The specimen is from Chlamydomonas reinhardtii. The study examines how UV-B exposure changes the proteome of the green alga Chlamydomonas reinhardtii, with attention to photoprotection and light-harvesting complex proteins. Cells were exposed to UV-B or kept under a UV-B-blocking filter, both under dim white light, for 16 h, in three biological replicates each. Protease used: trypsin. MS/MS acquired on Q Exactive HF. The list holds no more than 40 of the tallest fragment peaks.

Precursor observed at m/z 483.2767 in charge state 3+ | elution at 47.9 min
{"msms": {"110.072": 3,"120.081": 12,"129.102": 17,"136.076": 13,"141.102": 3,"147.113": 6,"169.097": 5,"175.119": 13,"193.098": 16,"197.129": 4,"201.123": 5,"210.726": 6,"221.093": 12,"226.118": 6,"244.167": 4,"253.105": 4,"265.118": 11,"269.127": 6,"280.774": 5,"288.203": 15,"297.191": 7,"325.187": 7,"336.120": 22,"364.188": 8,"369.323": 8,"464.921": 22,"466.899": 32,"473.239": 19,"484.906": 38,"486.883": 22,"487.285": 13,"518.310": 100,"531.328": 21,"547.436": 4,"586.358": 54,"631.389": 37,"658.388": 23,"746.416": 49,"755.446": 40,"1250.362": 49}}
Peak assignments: 136.076 Imm-Y, 244.167 y2, 265.118 b2, 364.188 b3, 487.285 y5, 586.358 y6
Proposed sequence: TYVLANTVVGSVKP
Reliability: 90%
Runners-up: none
Chemical formula: C66H110N16O20; Theoretical neutral mass: 1446.8082 Da; Error: +0.0 ppm; Explained intensity: 14%; Cleavages seen: 5 of 13; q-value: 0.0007; Protein: Eukaryotic translation initiation factor 3 subunit E (CHLRE_12g498100v5, A8JGK5); Precursor neutral mass: 1446.808 Da